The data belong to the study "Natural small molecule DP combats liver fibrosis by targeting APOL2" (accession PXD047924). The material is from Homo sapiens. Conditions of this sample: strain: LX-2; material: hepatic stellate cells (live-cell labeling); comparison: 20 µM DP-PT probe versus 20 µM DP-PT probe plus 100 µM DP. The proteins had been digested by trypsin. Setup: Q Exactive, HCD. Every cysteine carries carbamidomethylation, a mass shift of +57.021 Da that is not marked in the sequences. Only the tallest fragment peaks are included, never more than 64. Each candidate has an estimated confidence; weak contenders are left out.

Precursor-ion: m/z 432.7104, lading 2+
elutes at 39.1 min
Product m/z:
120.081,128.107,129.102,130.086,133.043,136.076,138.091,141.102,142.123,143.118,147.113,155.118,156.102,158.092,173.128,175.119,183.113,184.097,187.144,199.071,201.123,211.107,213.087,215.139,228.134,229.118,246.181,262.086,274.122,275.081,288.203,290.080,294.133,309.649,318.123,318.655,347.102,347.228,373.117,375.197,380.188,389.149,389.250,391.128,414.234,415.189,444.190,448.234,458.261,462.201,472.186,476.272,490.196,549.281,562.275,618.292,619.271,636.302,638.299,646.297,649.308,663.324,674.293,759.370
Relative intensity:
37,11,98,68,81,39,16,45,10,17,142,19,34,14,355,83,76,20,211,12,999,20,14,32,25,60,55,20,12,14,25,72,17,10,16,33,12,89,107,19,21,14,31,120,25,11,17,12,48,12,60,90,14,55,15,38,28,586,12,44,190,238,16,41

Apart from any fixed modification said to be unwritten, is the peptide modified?
No, none to report.

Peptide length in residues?
Number of residues: 7.

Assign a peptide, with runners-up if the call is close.
  DLCETVK - firm, 99%

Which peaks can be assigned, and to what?
129.102 y1-H2O
130.086 y1-NH3
133.043 imm(C(cam))
147.113 y1
201.123 a2
211.107 b2-H2O
229.118 b2
246.181 y2
262.086 internal CE-CO
274.122 internal LC
290.080 internal CE
309.649 y5-H2O 2+
318.655 y5 2+
347.228 y3
373.117 internal CET-H2O
375.197 y6 2+
389.149 b3
391.128 internal CET
458.261 y4-H2O
476.272 y4
490.196 internal CETV
618.292 y5-H2O
619.271 y5-NH3
636.302 y5

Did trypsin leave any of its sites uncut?
Count: 0.